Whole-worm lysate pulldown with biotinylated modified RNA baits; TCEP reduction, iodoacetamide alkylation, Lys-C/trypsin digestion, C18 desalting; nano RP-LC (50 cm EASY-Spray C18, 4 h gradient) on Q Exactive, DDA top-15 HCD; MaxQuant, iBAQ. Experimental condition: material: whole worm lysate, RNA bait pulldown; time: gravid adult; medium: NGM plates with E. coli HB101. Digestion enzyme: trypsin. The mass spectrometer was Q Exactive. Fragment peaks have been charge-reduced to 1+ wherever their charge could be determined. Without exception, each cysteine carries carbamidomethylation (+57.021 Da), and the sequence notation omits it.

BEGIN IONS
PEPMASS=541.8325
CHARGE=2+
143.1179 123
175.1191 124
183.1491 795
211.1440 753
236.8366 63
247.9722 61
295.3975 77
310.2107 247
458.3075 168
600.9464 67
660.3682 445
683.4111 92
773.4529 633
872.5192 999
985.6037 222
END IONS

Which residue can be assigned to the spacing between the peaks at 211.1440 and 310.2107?
With a residue mass of 99.0684, valine (V) matches the gap of 99.0667.

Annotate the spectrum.
175.1191 -> y1 | 183.1491 -> a2 | 211.1440 -> b2 | 310.2107 -> b3 | 458.3075 -> y4 | 660.3682 -> y6 | 773.4529 -> y7 | 872.5192 -> y8 | 985.6037 -> y9

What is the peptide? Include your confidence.
  PLVLSDIVAR | 99%